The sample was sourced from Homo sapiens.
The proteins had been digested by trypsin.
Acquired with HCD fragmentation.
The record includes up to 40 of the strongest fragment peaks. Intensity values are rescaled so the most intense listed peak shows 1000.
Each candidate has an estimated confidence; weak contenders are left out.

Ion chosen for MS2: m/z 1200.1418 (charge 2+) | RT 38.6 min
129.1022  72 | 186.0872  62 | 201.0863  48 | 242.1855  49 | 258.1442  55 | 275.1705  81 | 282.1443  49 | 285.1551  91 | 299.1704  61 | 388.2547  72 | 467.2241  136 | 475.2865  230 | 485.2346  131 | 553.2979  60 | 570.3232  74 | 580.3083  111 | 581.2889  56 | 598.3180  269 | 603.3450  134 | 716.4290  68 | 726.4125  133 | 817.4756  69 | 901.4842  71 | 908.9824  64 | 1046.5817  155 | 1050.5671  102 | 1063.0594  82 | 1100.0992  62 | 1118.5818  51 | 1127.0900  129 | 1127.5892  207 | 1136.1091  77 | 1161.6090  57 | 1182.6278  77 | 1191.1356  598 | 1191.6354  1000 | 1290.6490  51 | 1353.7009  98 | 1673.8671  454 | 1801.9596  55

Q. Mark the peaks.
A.
y2 +QK: 275.1705
y3 +L: 388.2547
y4 +S: 475.2865
y5 +Q: 603.3450
y6 +L: 716.4290
y7 +T: 817.4756
y9 +TQ: 1046.5817
y10 +D: 1161.6090
y11 +E: 1290.6490
y15: 1673.8671
y16 +K: 1801.9596
y16++: 901.4842
y19++ +GQL: 1050.5671
y20++ +V: 1100.0992
b2 +EA: 201.0863
b5 +VGQ: 485.2346
b6 +L: 598.3180
b7 +K: 726.4125
b13: 1353.7009
b20++: 1063.0594
b21++ +Q: 1127.0900
y1-H2O: 129.1022
y2-NH3: 258.1442
b3-H2O: 282.1443
b5-H2O: 467.2241
b6-H2O: 580.3083
b6-NH3: 581.2889
b21-NH3++: 1118.5818
a6: 570.3232
prec-H2O++: 1191.1356
prec-NH3++: 1191.6354
GQ internal: 186.0872
LK internal: 242.1855
VGQ internal: 285.1551
GQL internal: 299.1704
b21++ M+1: 1127.5892

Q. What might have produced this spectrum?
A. EAVGQLKPTGKEDTQTLQSLQK [99%]

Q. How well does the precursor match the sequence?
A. The deviation from the calculated m/z of 1200.1425 is -0.6 ppm.

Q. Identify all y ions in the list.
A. y2, y3, y4, y5, y6, y7, y9, y10, y11, y15, y16, y19 and y20.